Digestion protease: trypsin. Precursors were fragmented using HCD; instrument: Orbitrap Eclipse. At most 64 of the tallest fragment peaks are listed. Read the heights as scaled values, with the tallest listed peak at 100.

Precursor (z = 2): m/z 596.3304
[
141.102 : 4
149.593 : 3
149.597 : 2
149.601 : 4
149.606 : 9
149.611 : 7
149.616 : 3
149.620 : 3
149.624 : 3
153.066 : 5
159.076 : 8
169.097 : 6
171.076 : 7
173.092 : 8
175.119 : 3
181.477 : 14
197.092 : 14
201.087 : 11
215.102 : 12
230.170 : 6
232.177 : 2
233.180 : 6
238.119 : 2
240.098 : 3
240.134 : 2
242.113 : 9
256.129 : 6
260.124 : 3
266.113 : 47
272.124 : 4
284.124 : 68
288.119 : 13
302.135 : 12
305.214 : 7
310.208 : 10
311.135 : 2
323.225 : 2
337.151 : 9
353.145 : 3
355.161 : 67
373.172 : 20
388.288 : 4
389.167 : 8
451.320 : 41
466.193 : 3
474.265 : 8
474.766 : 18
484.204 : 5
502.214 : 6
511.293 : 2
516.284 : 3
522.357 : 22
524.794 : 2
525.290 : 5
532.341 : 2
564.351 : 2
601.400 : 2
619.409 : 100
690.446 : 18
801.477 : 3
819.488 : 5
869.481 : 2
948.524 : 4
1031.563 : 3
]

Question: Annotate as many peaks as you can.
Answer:
451.32  y1
522.36  y2
619.41  y3
690.45  y4
819.49  y5
215.10  b2
302.14  b3
373.17  b4
502.21  b5
601.40  y3-H2O
801.48  y5-H2O
197.09  b2-H2O
284.12  b3-H2O
355.16  b4-H2O
484.20  b5-H2O
141.10  int AP-CO
159.08  int SA
169.10  int AP
173.09  int AE-CO
201.09  int AE
240.13  int APA
242.11  int TSA-H2O
260.12  int TSA
272.12  int AEA
288.12  int SAE
389.17  int TSAE
305.21  cleaved tag

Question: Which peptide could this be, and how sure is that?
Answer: (+42.01)-ATSAEAPAK(+304.21)
Reliability: 99%
Other possibilities: nothing close

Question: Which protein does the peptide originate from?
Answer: KRR1 small subunit processome component homolog (Krr1, Q8BGA5, Mus musculus), residues 2 to 10.